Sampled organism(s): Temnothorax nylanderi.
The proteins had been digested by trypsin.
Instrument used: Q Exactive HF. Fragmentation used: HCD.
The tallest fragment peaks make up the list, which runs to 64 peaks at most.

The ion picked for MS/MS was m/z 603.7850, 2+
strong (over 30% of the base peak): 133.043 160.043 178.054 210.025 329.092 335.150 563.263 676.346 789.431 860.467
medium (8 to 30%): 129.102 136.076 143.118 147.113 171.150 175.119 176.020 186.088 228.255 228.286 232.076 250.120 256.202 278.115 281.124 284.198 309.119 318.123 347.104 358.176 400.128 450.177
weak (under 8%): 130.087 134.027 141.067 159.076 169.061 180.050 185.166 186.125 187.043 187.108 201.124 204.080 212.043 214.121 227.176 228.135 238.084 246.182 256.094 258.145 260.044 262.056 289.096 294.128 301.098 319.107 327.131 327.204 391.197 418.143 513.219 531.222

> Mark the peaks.
175.119 (y(1)), 335.150 (y(2)), 450.177 (y(3)), 563.263 (y(4)), 676.346 (y(5)), 789.431 (y(6)), 860.467 (y(7)), 347.104 (b(3)), 418.143 (b(4)), 531.222 (b(5)), 318.123 (y(2)-NH3), 169.061 (b(2)-H2O), 329.092 (b(3)-H2O), 400.128 (b(4)-H2O), 513.219 (b(5)-H2O), 159.076 (a(2)), 319.107 (a(3)), 204.080 (internal C(+57.02)A-CO), 227.176 (internal LL), 232.076 (internal C(+57.02)A), 289.096 (internal GC(+57.02)A), 133.043 (imm. C(cam))

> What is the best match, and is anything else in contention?
EGC(+57.02)ALLLDC(+57.02)R
Confidence: 99%
Lower-ranked matches: none